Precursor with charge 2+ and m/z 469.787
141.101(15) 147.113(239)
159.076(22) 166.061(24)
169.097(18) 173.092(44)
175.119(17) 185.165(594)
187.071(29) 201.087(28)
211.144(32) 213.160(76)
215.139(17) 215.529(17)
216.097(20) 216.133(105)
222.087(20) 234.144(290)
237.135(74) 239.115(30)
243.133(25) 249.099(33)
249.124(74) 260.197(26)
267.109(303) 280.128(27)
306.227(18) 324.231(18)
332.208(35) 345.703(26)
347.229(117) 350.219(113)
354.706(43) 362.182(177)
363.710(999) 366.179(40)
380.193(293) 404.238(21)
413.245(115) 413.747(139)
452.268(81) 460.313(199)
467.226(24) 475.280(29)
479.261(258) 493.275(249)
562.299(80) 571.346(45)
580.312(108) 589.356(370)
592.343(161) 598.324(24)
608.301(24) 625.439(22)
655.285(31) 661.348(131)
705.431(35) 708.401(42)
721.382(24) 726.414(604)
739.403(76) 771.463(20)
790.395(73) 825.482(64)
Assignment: LVHEILSK
Confidence: 99%
Molecular formula: C43H75N11O12
Calculated monoisotopic mass: 937.5597 Da
Bonds covered: 7 of 7
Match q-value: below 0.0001
From protein: Uncharacterized protein (Bd2680, Q6MJT8)
Protein's organism: Bdellovibrio bacteriovorus
Annotation:
y(1): 147.113
a(2): 185.165
b(2): 213.160
EI-CO internal: 215.139
y(2)-H2O: 216.133
y(2): 234.144
VH internal: 237.135
HE-CO internal: 239.115
EI internal: 243.133
HE-H2O internal: 249.099
HE internal: 267.109
b(3)-H2O: 332.208
y(3): 347.229
b(3): 350.219
y(6)-H2O 2+: 354.706
HEI-H2O internal: 362.182
y(6) 2+: 363.710
VHE internal: 366.179
HEI internal: 380.193
y(7)-H2O 2+: 404.238
y(7) 2+: 413.245
y(4): 460.313
b(4): 479.261
HEIL internal: 493.275
y(5)-H2O: 571.346
y(5): 589.356
b(5): 592.343
b(6): 705.431
y(6)-H2O: 708.401
y(6): 726.414
y(7): 825.482

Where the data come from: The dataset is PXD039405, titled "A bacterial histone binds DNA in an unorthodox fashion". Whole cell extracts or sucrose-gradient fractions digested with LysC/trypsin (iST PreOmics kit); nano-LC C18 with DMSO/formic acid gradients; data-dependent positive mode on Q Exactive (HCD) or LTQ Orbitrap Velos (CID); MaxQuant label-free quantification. Conditions of this sample: organism: Bdellovibrio bacteriovorus; material: cells; extract: whole cell extract; method: Q Exactive, HCD, 120 min gradient. Proteolysis was carried out with trypsin. The experiment used HCD for fragmentation.